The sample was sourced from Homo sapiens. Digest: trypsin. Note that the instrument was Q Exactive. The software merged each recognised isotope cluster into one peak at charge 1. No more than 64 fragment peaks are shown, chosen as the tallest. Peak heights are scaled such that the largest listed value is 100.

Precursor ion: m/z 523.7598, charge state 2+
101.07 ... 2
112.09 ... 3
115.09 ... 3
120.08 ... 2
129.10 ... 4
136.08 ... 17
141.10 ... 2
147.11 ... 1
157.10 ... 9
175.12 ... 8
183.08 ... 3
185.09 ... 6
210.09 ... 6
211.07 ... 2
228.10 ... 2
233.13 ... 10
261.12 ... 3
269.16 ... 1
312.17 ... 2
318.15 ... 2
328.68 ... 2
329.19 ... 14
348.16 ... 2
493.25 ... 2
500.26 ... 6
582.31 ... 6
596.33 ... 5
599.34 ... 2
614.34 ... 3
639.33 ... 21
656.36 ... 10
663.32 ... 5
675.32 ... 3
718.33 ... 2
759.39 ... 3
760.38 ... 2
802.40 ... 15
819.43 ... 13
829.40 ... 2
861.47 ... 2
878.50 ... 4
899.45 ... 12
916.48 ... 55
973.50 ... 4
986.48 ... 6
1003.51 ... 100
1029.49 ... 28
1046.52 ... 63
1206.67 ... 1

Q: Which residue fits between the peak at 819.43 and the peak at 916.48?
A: The separation is 97.05, consistent with proline (P) at residue mass 97.05.

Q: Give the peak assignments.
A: 1046.52 -> precursor, 916.48 -> y9, 639.33 -> y7-NH3, 136.08 -> Imm-Y, 802.40 -> y8-NH3, 329.19 -> y3, 819.43 -> y8, 899.45 -> y9-NH3, 656.36 -> y7, 175.12 -> y1, 210.09 -> b2-H2O, 582.31 -> y6-NH3, 112.09 -> Imm-R-NH3, 328.68 -> y7++, 312.17 -> y3-NH3, 599.34 -> y6, 718.33 -> b7, 228.10 -> b2, 318.15 -> int(PYG)

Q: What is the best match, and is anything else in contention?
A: (carb)-SPYGGGRPGR
P(correct): 90%

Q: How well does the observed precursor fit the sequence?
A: The calculated m/z comes out at 523.7599, for an error of -0.3 ppm.